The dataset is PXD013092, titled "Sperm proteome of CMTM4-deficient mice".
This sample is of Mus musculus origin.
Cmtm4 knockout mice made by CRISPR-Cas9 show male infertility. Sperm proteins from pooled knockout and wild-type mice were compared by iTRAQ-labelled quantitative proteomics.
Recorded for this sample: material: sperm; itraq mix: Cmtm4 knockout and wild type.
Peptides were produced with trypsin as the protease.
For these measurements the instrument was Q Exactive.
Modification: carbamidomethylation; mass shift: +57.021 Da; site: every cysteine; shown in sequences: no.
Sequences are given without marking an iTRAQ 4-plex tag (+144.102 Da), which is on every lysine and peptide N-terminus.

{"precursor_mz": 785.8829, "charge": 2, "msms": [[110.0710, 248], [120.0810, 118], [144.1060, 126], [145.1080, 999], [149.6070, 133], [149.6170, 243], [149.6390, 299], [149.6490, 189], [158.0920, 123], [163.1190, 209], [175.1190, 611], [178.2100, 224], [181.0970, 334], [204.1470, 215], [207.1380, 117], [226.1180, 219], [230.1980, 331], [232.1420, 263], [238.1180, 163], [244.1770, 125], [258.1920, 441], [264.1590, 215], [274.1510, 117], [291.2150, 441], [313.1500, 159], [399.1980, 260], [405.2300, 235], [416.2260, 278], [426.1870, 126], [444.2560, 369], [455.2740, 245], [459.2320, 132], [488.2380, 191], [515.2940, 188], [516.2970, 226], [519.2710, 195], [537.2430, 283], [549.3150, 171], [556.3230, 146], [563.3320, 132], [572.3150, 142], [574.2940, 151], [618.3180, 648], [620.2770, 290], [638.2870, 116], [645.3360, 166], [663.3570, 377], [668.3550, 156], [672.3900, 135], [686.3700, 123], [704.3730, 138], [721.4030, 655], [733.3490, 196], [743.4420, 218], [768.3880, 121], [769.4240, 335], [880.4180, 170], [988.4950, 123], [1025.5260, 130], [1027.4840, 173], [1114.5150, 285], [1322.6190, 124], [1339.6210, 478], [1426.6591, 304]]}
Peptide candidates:
#1 SPQSFFDTTPSGR (0.99)
Calculated monoisotopic mass: 1569.7545 Da; Error: -2.1 ppm; Intensity explained: 32%; Backbone bonds with an ion: 9 of 12; Neutral mass: 1569.751 Da
What each peak is:
120.0810	imm. F
145.1080	intact tag
158.0920	y1-NH3
175.1190	y1
204.1470	a1
232.1420	b1
313.1500	PQS internal
399.1980	y4-NH3
416.2260	y4
618.3180	y6
733.3490	y7
880.4180	y8
1027.4840	y9
1114.5150	y10
1339.6210	b11